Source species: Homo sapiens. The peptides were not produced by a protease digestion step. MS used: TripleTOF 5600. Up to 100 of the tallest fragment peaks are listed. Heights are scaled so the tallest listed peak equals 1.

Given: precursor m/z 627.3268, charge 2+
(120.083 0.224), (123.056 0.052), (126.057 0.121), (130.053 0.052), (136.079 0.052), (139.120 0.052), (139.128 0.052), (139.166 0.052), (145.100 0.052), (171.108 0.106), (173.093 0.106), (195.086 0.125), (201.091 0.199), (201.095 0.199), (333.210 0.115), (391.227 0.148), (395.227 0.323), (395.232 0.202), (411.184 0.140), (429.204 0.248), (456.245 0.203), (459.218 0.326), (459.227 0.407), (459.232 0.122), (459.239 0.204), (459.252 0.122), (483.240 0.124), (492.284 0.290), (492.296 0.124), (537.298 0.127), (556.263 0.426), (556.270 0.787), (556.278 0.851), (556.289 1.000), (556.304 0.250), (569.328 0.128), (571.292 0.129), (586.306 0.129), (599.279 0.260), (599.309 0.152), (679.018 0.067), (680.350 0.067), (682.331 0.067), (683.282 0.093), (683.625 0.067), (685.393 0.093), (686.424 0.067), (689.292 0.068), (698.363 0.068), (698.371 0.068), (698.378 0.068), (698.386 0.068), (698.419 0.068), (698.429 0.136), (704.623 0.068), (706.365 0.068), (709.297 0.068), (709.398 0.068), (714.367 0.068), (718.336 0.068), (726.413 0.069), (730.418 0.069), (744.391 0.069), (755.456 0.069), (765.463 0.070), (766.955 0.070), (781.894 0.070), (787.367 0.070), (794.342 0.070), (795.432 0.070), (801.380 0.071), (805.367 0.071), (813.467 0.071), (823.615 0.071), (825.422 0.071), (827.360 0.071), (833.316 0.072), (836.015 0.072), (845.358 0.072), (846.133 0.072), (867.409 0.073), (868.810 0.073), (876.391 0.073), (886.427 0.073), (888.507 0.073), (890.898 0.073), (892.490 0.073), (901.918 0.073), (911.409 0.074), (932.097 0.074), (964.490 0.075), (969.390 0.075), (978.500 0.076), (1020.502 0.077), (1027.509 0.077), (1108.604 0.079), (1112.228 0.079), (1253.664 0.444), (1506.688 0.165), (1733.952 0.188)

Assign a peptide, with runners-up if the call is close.
AEIDLGVPPPVM(ox) - 98%

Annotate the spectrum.
556.278	y5
1253.664	p
459.227	y4
492.284	y5-CH4SO
429.204	b4
395.232	y4-CH4SO
201.091	b2
599.309	b6
411.184	b4-H2O
173.093	a2
892.490	b9
795.432	b8
698.371	b7
680.350	b7-H2O

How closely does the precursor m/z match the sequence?
With a calculated m/z of 627.3259, the error comes to +1.4 ppm.

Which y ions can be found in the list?
y4 and y5.

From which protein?
Serrate RNA effector molecule homolog (SRRT, Q9BXP5), residues 138 to 149.

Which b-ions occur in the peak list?
b2, b4, b6, b7, b8 and b9.